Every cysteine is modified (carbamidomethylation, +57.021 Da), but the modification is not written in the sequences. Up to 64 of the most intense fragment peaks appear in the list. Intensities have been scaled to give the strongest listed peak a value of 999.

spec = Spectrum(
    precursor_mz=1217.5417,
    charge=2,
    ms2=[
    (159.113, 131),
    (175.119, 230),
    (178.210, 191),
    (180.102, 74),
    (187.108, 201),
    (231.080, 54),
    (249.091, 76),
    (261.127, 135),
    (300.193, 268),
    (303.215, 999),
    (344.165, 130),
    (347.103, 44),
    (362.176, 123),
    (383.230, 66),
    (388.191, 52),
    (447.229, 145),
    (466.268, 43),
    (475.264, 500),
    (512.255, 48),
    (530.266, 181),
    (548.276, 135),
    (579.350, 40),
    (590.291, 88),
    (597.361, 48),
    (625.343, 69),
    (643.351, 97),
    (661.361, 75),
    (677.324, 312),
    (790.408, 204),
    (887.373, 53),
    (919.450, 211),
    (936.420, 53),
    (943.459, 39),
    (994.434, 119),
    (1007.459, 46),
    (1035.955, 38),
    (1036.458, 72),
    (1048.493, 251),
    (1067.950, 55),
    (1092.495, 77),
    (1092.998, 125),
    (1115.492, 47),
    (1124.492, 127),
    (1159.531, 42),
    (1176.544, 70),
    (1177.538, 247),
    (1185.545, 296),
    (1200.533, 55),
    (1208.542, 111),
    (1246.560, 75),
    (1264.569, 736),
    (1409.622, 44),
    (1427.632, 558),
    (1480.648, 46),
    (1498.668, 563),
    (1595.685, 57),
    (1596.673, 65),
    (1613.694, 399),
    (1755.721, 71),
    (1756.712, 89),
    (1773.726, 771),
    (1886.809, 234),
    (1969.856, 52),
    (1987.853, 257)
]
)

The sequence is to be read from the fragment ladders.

Precursor (2+) at m/z 1217.5417: neutral mass 2433.069 Da.

We read the y series from the C-terminus, starting from water plus a proton (19.018):
y1 175.119: +156.101 = R
y2 303.215: +128.096 = K
y4 475.264: +172.049 = a gap that fits D + G (order open)
y5 590.291: +115.027 = D
y6 677.324: +87.033 = S
y7 790.408: +113.084 = L/I
y8 919.450: +129.042 = E
y9 1048.493: +129.043 = E
y10 1177.538: +129.045 = E
y11 1264.569: +87.031 = S
y12 1427.632: +163.063 = Y
y13 1498.668: +71.036 = A
y14 1613.694: +115.026 = D
y15 1773.726: +160.032 = C(+57.02)
y16 1886.809: +113.083 = L/I
y17 1987.853: +101.044 = T
The last y ion falls 446.22 short of MH+, which corresponds to a stretch of undetermined residues

Stepping through the b ions from the N-terminus, beginning from a proton (1.007):
b2 187.108: +186.101 = a gap that fits S + V (order open)
b3 300.193: +113.085 = L/I
b4 447.229: +147.036 = M(+15.99)
b5 548.276: +101.047 = T
b6 661.361: +113.085 = L/I
b8 936.420: +275.059 = a gap that fits C(+57.02) + D (order open)
b9 1007.459: +71.039 = A

From these steps alone: {186.101}LM(+15.99)TLCDAYSEEELSD{172.049}KR. Mass does not tell L from I, so L stands for either.

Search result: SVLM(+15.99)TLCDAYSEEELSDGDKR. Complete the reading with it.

Gap 186.101 -> SV (186.100)
Gap 172.049 -> GD (172.048)
Its calculated mass is 2433.068 Da, and the precursor gives 2433.069.

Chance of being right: 0.99
Ions assigned: 303.215 y2; 1773.726 y15; 1264.569 y11; 1498.668 y13; 1427.632 y12; 475.264 y4; 1613.694 y14; 677.324 y6; 1185.545 p-CH4SO²⁺; 300.193 b3; 1987.853 y17; 1048.493 y9; 1177.538 y10; 1886.809 y16; 175.119 y1; 919.450 y8; 790.408 y7; 187.108 b2; 530.266 b5-H2O; 447.229 b4; 548.276 b5; 261.127 int(LM(+15.99)); 159.113 a2; 344.165 int(LM(+15.99)T-H2O); 1124.492 y19²⁺; 1092.998 y19-CH4SO²⁺ isotope; 362.176 int(LM(+15.99)T); 994.434 y17²⁺; 1208.542 p-H2O²⁺; 643.351 b6-H2O; 1756.712 y15-NH3; 590.291 y5; 1092.495 y19-CH4SO²⁺; 249.091 int(M(+15.99)T); 661.361 b6; 1246.560 y11-H2O; 1036.458 y18-CH4SO²⁺ isotope; 1755.721 y15-H2O; 383.230 b4-CH4SO; 1596.673 y14-NH3; 1595.685 y14-H2O; 1067.950 y18²⁺; 231.080 int(M(+15.99)T-H2O); 936.420 b8; 887.373 y15²⁺; 1969.856 y17-H2O; 597.361 b6-CH4SO; 1115.492 y19-H2O²⁺; 1480.648 y13-H2O; 1007.459 b9; 1409.622 y12-H2O; 347.103 int(CDA); 1159.531 y10-H2O; 943.459 b9-CH4SO; 1035.955 y18-CH4SO²⁺